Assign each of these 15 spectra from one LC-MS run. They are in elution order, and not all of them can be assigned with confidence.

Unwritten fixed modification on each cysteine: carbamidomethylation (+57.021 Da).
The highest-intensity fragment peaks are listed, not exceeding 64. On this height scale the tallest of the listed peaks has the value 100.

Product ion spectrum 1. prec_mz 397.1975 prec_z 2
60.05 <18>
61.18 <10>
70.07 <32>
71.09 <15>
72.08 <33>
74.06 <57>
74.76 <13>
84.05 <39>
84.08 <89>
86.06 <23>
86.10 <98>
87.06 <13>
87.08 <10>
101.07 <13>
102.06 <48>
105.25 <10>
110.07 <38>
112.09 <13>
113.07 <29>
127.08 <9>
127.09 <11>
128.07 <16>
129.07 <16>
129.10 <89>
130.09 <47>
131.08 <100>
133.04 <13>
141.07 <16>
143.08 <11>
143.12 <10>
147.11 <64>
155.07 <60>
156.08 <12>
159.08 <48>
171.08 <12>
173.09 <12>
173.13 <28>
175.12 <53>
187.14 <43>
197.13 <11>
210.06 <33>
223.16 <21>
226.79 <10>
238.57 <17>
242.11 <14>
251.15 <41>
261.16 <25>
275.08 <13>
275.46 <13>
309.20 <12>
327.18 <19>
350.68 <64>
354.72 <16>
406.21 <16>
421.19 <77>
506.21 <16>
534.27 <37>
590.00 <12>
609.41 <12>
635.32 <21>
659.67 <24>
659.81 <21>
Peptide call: GTTICNK (90%)
Precursor mass error: +0.6 ppm | Residues the ladder does not order: G1-T2
Explained peaks: 74.06 Imm-T, 84.08 Imm-K-NH3, 86.10 Imm-L/I, 87.06 Imm-N, 129.10 y1-H2O, 130.09 y1-NH3, 131.08 a2, 133.04 Imm-C(cam), 141.07 b2-H2O, 147.11 y1, 159.08 b2, 242.11 b3-H2O, 261.16 y2, 421.19 y3, 534.27 y4, 635.32 y5

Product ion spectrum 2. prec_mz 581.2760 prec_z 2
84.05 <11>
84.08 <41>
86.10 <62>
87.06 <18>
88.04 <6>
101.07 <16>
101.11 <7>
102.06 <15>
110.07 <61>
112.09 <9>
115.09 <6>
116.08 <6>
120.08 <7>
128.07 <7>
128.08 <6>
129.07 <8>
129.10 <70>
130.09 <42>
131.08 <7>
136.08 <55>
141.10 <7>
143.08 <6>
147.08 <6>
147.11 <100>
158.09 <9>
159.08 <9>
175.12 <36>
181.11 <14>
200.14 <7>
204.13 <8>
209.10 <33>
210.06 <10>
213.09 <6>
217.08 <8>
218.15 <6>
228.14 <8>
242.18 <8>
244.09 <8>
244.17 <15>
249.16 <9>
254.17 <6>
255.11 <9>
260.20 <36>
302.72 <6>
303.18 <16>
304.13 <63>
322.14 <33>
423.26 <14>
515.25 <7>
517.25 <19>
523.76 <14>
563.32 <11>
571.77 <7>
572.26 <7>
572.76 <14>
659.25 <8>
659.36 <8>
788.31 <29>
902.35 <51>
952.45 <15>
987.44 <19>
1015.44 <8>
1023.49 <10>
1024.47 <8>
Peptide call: unassigned

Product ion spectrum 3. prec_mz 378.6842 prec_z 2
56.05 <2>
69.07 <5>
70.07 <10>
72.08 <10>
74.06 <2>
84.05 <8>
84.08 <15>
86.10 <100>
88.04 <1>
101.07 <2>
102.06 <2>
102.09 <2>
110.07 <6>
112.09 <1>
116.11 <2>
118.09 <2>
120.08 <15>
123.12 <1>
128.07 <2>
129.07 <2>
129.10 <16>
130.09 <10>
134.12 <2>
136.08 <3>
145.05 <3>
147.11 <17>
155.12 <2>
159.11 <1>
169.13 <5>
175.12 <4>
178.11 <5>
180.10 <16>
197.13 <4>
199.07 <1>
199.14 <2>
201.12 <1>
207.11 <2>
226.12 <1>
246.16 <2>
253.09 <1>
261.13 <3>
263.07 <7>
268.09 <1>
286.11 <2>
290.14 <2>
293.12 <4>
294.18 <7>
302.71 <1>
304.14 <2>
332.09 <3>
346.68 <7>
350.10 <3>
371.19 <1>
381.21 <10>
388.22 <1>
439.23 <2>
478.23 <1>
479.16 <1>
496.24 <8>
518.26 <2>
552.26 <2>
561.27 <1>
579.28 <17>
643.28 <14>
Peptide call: not identified

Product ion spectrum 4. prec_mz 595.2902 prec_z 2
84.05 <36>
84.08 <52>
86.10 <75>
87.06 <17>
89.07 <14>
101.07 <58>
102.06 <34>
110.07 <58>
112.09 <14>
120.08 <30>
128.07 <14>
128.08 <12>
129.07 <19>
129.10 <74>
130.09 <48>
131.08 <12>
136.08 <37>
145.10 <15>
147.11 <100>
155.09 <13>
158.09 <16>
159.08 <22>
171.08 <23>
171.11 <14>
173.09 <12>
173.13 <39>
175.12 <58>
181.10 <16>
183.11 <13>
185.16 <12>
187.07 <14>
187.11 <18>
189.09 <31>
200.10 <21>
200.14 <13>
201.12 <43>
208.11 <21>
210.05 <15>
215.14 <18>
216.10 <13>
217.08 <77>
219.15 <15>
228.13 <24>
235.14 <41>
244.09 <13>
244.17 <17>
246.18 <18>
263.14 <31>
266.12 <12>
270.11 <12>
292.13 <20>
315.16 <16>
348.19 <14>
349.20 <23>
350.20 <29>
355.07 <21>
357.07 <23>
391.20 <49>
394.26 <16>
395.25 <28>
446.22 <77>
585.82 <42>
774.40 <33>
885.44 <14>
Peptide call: TDAQTNLPSDK (80%)
Explained peaks: 84.05 Imm-Q-NH3, 84.08 Imm-K-NH3, 86.10 Imm-L/I, 87.06 Imm-N, 101.07 Imm-Q, 129.10 y1-H2O, 130.09 y1-NH3, 147.11 y1, 189.09 a2, 217.08 b2, 270.11 b3-H2O, 446.22 y4, 774.40 y7, 885.44 y8-NH3

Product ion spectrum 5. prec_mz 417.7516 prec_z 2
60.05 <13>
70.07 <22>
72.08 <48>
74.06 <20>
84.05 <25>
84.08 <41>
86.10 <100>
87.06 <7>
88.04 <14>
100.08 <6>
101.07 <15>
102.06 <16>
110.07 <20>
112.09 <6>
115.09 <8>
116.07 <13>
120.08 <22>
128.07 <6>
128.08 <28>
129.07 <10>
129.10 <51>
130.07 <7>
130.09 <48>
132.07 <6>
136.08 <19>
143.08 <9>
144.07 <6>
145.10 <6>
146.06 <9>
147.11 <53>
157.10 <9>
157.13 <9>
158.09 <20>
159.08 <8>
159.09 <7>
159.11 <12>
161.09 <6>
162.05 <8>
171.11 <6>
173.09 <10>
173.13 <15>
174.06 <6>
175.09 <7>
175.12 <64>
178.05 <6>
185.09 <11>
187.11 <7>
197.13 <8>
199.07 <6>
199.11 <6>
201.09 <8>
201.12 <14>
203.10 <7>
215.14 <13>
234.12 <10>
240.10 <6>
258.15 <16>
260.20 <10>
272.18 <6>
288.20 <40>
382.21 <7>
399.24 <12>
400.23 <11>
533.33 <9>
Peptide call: TTVTATIK (60%)
Explained peaks: 72.08 Imm-V, 74.06 a1, 84.08 Imm-K-NH3, 86.10 Imm-L/I, 129.10 y1-H2O, 130.09 y1-NH3, 147.11 y1, 185.09 b2-H2O, 203.10 b2, 260.20 y2, 533.33 y5

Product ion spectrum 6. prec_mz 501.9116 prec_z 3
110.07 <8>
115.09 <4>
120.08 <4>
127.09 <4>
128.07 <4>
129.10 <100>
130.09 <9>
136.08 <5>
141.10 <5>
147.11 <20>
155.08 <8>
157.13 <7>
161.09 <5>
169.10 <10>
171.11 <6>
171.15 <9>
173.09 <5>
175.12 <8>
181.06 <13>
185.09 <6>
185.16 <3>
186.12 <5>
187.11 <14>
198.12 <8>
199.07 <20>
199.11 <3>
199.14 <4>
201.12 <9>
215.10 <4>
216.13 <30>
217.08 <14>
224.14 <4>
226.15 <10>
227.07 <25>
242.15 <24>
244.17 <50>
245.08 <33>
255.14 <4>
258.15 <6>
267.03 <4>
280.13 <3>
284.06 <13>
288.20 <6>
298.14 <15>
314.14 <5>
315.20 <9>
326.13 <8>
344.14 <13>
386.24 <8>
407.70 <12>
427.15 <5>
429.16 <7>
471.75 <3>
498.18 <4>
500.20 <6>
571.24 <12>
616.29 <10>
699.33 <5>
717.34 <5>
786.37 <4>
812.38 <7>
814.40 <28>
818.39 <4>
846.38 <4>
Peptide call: no peptide assigned

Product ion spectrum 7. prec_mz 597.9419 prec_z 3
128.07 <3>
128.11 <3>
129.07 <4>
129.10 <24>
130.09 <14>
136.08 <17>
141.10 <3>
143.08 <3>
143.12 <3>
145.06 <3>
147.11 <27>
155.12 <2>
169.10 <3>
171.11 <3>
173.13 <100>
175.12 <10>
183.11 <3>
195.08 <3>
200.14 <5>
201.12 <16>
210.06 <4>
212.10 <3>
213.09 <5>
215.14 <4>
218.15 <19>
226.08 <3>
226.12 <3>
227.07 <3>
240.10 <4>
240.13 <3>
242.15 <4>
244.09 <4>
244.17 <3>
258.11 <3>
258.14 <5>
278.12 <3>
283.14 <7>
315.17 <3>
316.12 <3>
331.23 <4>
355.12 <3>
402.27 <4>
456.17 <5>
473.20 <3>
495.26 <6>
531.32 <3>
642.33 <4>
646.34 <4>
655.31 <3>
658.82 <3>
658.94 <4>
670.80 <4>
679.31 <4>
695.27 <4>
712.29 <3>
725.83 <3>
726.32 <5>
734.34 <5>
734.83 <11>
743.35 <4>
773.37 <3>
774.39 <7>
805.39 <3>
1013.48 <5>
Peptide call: none found

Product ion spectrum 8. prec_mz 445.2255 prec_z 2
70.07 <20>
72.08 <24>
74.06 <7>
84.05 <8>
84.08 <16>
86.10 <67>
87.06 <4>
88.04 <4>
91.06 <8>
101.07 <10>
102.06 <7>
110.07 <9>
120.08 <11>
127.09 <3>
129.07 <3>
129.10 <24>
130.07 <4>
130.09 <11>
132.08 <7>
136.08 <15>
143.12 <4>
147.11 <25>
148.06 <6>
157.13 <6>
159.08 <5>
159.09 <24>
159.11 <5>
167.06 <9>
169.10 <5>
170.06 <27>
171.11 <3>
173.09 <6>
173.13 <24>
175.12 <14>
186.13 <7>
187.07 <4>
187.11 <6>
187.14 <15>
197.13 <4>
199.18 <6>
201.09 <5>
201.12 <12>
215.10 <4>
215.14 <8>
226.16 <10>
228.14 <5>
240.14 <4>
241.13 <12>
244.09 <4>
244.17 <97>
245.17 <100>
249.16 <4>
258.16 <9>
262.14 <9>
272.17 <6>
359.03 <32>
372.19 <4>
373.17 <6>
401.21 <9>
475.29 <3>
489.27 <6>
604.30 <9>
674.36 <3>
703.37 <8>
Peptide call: WVDVQDK (90%)
Precursor mass error: +2.6 ppm | Residues the ladder does not order: V4-Q5
Explained peaks: 72.08 Imm-V, 84.05 Imm-Q-NH3, 84.08 Imm-K-NH3, 88.04 Imm-D, 101.07 Imm-Q, 129.10 y1-H2O, 130.09 y1-NH3, 147.11 y1, 159.09 Imm-W, 258.16 a2, 262.14 y2, 372.19 y3-H2O, 373.17 y3-NH3, 489.27 y4, 604.30 y5, 703.37 y6

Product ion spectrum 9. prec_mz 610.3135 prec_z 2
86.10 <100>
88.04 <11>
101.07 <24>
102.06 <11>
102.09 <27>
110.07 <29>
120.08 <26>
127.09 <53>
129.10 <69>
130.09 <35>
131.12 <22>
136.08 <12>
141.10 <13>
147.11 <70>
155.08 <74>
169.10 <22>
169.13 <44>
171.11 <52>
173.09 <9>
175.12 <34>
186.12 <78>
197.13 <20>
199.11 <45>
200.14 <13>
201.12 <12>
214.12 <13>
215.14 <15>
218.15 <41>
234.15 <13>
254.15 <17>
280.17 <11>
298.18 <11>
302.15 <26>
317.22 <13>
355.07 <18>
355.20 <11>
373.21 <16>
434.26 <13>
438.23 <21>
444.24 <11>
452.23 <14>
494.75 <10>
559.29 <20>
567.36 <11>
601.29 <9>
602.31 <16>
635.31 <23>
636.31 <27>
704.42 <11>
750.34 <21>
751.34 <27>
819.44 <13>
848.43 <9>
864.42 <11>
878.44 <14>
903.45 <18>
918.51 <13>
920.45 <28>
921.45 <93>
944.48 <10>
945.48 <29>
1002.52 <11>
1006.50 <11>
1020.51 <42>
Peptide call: NVQSEEVSISK (75%)
Explained peaks: 86.10 Imm-L/I, 101.07 Imm-Q, 102.06 Imm-E, 129.10 y1-H2O, 130.09 y1-NH3, 147.11 y1, 186.12 a2, 214.12 b2, 234.15 y2, 434.26 y4, 494.75 y9-H2O++, 878.44 y8, 1006.50 y9

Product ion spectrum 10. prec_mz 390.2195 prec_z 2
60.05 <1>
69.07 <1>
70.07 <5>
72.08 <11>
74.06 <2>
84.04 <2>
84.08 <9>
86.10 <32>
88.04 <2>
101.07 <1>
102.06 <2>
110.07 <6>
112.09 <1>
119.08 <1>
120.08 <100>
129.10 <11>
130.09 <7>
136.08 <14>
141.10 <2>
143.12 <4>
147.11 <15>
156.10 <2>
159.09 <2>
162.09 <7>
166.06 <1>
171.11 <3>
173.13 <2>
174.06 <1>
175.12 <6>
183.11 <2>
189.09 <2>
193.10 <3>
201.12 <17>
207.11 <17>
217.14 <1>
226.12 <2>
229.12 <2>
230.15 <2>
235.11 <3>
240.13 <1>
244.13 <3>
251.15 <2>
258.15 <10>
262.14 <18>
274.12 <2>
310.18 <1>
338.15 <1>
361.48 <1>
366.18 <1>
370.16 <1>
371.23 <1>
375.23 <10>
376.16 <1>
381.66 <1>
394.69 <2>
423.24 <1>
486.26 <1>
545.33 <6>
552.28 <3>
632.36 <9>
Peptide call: FSGIIDK (75%)
Explained peaks: 60.05 Imm-S, 84.08 Imm-K-NH3, 86.10 Imm-L/I, 88.04 Imm-D, 120.08 Imm-F, 129.10 y1-H2O, 130.09 y1-NH3, 143.12 int(GI-CO), 147.11 y1, 171.11 int(GI), 201.12 int(ID-CO), 207.11 a2, 229.12 int(ID), 235.11 b2, 240.13 int(SGI-H2O), 244.13 y2-H2O, 258.15 int(SGI), 262.14 y2, 274.12 b3-H2O, 371.23 int(SGII), 375.23 y3, 545.33 y5, 632.36 y6

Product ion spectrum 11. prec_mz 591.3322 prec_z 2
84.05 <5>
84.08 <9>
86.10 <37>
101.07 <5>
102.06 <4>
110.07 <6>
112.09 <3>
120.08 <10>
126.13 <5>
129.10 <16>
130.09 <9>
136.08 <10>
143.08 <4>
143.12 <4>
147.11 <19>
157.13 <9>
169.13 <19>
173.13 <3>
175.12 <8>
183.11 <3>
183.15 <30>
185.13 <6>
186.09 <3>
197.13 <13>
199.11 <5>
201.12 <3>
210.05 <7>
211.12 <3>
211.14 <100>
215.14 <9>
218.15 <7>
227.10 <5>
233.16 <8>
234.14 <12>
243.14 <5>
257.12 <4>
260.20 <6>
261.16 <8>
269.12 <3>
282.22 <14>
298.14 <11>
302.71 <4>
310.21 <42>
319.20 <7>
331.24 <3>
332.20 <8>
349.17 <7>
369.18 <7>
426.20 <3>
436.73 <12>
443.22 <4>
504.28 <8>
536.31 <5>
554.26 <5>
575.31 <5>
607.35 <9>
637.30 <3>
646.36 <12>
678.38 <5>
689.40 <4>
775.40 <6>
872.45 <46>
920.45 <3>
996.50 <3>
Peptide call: unknown

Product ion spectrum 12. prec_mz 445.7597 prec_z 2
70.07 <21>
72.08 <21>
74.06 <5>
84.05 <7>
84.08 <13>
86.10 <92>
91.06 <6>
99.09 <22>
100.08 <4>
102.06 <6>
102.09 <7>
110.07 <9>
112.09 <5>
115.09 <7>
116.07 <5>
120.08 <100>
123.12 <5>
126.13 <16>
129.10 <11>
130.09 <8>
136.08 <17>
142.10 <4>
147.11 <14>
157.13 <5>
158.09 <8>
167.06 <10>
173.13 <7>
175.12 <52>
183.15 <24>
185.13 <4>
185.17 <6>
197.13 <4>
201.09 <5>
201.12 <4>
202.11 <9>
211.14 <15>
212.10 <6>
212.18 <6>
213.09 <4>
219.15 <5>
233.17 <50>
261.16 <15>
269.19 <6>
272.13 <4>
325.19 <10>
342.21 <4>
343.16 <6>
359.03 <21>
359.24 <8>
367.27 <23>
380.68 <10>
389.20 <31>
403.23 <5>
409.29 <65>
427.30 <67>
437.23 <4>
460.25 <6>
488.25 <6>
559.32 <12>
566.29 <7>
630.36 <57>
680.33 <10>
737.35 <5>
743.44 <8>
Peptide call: FLAAEAIR (85%)
Precursor mass error: +3.0 ppm | Residues the ladder does not order: A6-I7
Explained peaks: 84.05 Imm-E-H2O, 86.10 Imm-L/I, 102.06 Imm-E, 112.09 Imm-R-NH3, 120.08 Imm-F, 157.13 int(LA-CO), 158.09 y1-NH3, 175.12 y1, 185.13 int(LA), 201.09 int(AE), 233.17 a2, 261.16 b2, 272.13 int(AAE), 342.21 y3-NH3, 343.16 int(AAEA), 359.24 y3, 403.23 b4, 559.32 y5, 630.36 y6, 743.44 y7

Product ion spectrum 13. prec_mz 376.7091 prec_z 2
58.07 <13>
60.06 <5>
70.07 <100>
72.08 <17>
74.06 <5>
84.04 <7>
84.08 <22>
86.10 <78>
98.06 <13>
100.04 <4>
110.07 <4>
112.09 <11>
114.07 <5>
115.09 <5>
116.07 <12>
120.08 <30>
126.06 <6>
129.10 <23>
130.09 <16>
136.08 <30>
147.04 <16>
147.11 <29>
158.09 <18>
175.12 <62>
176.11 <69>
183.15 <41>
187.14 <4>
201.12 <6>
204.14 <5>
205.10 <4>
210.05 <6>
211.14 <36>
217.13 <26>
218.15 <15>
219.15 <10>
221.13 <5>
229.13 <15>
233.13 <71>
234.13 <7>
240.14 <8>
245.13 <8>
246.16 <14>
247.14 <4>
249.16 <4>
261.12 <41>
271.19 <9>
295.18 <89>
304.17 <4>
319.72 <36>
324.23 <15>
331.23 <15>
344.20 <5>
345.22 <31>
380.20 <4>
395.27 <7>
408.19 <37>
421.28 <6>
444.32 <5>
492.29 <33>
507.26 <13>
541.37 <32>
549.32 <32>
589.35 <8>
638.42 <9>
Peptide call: none found
A peptide near this m/z would explain some peaks: LPPLLAK, charge 2, m/z 376.26; its peaks: 147.11 y1, 211.14 b2, 218.15 y2, 331.23 y3, 421.28 b4, 444.32 y4, 541.37 y5, 638.42 y6

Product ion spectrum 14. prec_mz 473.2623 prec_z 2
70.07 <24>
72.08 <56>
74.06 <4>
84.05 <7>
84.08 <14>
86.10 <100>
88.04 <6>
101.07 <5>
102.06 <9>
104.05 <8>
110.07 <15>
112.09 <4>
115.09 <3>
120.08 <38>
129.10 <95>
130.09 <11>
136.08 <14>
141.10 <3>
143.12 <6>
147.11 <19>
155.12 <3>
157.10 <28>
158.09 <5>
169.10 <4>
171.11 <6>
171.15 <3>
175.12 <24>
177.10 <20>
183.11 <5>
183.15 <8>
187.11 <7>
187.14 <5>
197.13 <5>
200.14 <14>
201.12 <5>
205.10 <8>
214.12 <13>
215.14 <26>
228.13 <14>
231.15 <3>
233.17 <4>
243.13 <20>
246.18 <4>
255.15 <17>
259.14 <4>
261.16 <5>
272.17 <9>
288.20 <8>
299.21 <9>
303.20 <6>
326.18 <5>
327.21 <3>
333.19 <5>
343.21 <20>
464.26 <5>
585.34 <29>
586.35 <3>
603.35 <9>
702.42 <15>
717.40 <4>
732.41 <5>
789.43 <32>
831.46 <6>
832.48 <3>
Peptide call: no reliable match

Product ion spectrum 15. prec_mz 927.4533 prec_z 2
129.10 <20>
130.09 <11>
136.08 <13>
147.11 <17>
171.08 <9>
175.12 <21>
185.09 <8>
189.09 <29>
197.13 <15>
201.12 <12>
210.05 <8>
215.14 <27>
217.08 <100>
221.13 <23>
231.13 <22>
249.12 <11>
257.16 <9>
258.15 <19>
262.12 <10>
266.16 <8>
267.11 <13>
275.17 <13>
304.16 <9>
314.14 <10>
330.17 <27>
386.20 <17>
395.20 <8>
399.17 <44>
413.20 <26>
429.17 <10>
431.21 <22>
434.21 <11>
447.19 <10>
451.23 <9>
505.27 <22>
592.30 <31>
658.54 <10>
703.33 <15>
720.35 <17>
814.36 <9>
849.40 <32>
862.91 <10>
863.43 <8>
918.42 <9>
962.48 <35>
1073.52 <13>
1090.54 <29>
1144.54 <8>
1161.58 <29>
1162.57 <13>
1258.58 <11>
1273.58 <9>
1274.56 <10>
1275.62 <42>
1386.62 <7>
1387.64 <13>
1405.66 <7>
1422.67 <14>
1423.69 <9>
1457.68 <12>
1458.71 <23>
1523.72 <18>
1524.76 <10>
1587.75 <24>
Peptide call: unidentified
A peptide near this m/z would explain some peaks: SEITFNAQLEQSTEQK, charge 2, m/z 926.95; its peaks: 147.11 y1, 217.08 b2, 275.17 y2, 330.17 b3, 431.21 b4, 592.30 y5, 720.35 y6, 849.40 y7, 962.48 y8, 1090.54 y9, 1161.58 y10, 1275.62 y11

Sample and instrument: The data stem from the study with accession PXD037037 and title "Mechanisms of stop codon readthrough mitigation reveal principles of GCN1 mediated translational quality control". Species listed for the study: Caenorhabditis elegans and Homo sapiens. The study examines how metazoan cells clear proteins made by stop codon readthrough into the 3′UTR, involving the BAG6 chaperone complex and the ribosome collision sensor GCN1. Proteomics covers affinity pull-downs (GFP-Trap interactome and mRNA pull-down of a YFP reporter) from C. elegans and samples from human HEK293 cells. Protein cleavage by trypsin. The spectra come from Q Exactive HF, and fragmentation was by HCD.